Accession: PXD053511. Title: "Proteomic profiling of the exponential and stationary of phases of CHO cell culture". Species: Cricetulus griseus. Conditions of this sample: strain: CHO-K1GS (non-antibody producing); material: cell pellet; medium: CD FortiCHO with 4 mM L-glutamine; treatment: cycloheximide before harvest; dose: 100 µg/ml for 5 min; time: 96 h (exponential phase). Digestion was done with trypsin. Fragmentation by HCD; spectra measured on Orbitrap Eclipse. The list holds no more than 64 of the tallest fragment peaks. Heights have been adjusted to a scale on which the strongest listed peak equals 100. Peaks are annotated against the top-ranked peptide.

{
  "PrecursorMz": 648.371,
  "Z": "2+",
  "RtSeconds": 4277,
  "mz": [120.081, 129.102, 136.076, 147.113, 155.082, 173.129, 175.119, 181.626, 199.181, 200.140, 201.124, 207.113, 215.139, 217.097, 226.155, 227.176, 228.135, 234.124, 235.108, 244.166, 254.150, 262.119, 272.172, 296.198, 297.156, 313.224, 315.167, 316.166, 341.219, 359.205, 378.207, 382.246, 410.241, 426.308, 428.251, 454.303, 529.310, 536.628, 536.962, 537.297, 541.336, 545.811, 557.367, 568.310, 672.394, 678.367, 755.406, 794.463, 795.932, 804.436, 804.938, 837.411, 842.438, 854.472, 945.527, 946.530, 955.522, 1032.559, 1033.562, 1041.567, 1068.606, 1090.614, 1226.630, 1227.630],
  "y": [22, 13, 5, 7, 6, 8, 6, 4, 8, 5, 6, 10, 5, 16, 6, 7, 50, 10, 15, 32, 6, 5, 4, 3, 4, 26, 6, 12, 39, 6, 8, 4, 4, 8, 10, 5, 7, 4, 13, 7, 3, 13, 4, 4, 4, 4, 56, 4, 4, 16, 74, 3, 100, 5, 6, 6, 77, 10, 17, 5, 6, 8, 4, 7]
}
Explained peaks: 175.119 = y1, 272.172 = y2, 359.205 = y3, 529.310 = y5, 755.406 = y7, 378.207 = y7^2+, 842.438 = y8, 955.522 = y9, 1068.606 = y10, 228.135 = b3, 341.219 = b4, 454.303 = b5, 541.336 = b6, 200.140 = a3, 313.224 = a4, 426.308 = a5, 173.129 = internal IS-28, 199.181 = internal LI-28, 201.124 = internal IS, 227.176 = internal LI
Ranking:
1. GGLIISPEGLSPR (prob. 99%)
Modified residues: none; Chemical formula: C57H98N16O18; Cleavages seen: 8 of 12